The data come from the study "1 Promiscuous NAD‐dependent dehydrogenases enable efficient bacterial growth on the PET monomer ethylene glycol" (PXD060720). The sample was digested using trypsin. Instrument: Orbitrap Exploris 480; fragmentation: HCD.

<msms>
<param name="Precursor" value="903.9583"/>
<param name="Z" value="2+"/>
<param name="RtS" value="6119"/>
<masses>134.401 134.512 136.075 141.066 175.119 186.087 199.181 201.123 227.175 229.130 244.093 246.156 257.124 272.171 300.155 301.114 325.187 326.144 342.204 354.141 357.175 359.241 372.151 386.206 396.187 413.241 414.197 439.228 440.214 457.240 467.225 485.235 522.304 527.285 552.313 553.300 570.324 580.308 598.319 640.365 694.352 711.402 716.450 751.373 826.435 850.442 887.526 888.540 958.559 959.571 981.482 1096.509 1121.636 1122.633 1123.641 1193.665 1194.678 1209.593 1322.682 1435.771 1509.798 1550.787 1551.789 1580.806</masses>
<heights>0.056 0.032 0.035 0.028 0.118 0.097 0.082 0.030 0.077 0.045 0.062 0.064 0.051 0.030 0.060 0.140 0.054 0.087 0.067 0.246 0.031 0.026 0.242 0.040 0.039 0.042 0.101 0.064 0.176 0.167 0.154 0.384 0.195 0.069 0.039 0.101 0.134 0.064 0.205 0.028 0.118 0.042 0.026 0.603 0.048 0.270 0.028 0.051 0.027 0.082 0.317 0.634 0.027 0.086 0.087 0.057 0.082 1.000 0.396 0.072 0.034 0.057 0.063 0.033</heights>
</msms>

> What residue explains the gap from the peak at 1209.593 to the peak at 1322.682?
The residue mass of leucine or isoleucine (L/I) is 113.084, which matches the gap of 113.089.

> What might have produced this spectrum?
1. AGGADLILDMVGGDYIAR - 99%

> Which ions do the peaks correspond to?
136.075 [Imm-Y], 175.119 [y1], 186.087 [b3], 199.181 [internal-LI-CO], 227.175 [internal-LI], 229.130 [y2-NH3], 244.093 [internal-GAD], 246.156 [y2], 257.124 [b4], 300.155 [internal-ADL], 301.114 [internal-GGAD], 342.204 [internal-DLI], 354.141 [b5-H2O], 357.175 [internal-GADL], 359.241 [y3], 372.151 [b5], 413.241 [internal-ADLI], 457.240 [a6], 467.225 [b6-H2O], 485.235 [b6], 522.304 [y4], 570.324 [a7], 580.308 [b7-H2O], 598.319 [b7], 694.352 [y6], 711.402 [b8], 751.373 [y7], 826.435 [b9], 850.442 [y8], 981.482 [y9], 1096.509 [y10], 1209.593 [y11], 1322.682 [y12], 1435.771 [y13], 1550.787 [y14], 1551.789 [y14 M+1]

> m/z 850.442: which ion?
m/z 850.442 = y8; the last 8 residues (VGGDYIAR), charge 1+.

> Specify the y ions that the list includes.
y1, y2, y3, y4, y6, y7, y8, y9, y10, y11, y12, y13 and y14.

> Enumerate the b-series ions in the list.
b3, b4, b5, b6, b7, b8 and b9.